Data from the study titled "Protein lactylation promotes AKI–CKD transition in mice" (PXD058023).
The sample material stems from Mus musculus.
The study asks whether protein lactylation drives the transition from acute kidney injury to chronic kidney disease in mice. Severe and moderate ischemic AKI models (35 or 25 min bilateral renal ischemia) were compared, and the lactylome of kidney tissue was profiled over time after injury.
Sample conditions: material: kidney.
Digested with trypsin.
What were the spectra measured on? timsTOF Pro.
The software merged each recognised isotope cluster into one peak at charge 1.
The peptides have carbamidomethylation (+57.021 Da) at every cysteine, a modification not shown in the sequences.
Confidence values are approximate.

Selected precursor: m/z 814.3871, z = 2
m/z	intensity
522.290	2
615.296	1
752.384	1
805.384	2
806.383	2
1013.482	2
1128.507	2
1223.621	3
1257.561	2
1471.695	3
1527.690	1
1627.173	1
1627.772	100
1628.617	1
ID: VGK[+86.0368]EDSSSTEFVEK
Match confidence: possible
Lower-ranked matches: none
Peak annotations:
522.29  y4
615.30  b5
752.38  y6
805.38  p-H2O^2+
1013.48  y9
1128.51  y10
1257.56  y11
1471.70  y12
1627.77  p